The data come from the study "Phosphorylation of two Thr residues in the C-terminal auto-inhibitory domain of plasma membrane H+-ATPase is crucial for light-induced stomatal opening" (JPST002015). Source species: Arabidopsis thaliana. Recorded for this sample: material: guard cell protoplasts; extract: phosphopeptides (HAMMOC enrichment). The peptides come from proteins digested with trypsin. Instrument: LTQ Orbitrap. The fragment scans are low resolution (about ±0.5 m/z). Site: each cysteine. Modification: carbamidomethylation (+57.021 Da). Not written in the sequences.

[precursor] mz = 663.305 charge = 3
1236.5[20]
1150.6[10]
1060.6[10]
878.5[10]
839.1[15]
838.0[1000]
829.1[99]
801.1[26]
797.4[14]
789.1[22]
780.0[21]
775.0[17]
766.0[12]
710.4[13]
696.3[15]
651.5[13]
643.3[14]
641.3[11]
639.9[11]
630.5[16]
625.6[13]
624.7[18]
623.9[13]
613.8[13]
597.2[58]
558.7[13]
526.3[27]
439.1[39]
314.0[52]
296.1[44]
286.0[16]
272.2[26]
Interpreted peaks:
m/z 838.0: y15 2+
m/z 829.1: y15-H2O 2+
m/z 597.2: y5
m/z 296.1: b3-H2O
m/z 439.1: y3
m/z 526.3: y4
m/z 272.2: y2
m/z 789.1: y15-H3PO4 2+
Candidate: (+42.01)-ASIPPPELDNDSLASS(+79.97)PR
How sure: fairly confident, 95%
Competing matches: none in contention
Chemical formula: C81H131N22O34P | Theoretical neutral mass: 1986.8936 Da | Matched intensity: 77% | Backbone bonds with an ion: 5 of 17 | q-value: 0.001 | Observed mass: 1986.893 Da